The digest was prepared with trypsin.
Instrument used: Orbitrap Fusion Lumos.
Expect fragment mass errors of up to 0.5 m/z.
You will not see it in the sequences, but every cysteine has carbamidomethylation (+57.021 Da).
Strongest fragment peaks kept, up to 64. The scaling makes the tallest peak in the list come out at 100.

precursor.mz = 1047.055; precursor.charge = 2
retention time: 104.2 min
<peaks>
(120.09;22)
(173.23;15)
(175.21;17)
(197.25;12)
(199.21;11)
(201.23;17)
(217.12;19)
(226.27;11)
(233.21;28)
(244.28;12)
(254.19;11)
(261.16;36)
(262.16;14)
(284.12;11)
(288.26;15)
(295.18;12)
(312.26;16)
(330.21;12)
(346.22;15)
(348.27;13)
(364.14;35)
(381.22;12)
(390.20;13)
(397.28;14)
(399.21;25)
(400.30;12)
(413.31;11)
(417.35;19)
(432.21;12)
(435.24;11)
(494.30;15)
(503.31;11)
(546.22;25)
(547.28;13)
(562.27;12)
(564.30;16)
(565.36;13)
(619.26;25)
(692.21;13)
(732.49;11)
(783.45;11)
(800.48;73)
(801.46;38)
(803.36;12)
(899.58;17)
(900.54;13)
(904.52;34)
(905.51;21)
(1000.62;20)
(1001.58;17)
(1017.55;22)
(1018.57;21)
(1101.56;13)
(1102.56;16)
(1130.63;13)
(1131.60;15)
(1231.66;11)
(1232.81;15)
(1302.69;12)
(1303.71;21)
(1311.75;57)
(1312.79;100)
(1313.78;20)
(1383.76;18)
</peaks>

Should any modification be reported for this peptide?
No, none to report.

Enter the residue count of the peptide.
19 residues long.

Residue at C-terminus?
The residue is arginine (R).

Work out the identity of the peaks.
y1 = 175.21; y2 = 262.16; y4 = 503.31; y7 = 800.48; y8 = 899.58; y9 = 1000.62; y10 = 1101.56; y12 = 1311.75; y13++ = 692.21; b2 = 201.23; b3 = 288.26; b4 = 417.35; b5 = 564.30; y7-NH3 = 783.45; b4-H2O = 399.21; b5-H2O = 546.22; a2 = 173.23; imm(F) = 120.09; y7 iso1 = 801.46; y8 iso1 = 900.54

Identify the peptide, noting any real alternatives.
SLSEFFAPLTTVPSLQISR [0.90]